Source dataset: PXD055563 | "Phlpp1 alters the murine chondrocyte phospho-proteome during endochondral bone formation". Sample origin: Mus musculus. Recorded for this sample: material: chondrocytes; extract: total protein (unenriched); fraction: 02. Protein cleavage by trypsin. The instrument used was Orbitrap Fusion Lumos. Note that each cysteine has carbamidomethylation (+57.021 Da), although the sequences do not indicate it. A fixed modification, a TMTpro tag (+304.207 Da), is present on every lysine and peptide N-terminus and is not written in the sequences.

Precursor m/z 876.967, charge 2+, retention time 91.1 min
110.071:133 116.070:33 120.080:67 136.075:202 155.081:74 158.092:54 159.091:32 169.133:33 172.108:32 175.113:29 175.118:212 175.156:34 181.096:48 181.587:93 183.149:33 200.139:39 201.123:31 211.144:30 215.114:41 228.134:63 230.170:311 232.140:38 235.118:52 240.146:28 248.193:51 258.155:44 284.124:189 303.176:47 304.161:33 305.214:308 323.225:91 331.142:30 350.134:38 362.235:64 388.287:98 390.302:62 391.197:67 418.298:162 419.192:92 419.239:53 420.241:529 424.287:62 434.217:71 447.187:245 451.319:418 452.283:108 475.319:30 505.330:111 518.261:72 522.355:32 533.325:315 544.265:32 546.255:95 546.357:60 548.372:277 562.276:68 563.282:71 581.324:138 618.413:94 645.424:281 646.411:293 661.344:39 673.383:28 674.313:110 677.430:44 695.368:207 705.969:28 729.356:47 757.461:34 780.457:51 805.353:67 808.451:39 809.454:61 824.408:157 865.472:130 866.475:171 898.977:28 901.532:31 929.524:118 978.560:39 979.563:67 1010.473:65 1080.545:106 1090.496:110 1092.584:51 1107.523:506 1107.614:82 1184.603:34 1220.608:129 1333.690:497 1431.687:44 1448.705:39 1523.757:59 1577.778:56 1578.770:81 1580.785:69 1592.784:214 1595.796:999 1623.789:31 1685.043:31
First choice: DLLPGEYVQMAGR (99%)
Mods: only the fixed ones
Calculated monoisotopic mass: 1751.9201 Da
Bond coverage: 11 of 12
Stretches of unproven order: G5-E6
Fragment annotation: immonium Y (136.075) | y1-NH3 (158.092) | y1 (175.118) | y2-NH3 (215.114) | y2 (232.140) | internal PGE (284.124) | y3 (303.176) | tag ion (305.214) | internal QMA (331.142) | internal GEY (350.134) | internal YVQ (391.197) | b1 (420.241) | y4 (434.217) | internal PGEY (447.187) | a2 (505.330) | b2 (533.325) | internal PGEYV (546.255) | y5 (562.276) | a3 (618.413) | b3 (646.411) | y6 (661.344) | internal PGEYVQ (674.313) | y7 (824.408) | a6 (901.532) | b6 (929.524) | y9 (1010.473) | y10-NH3 (1090.496) | b7 (1092.584) | y10 (1107.523) | y11 (1220.608) | y12 (1333.690)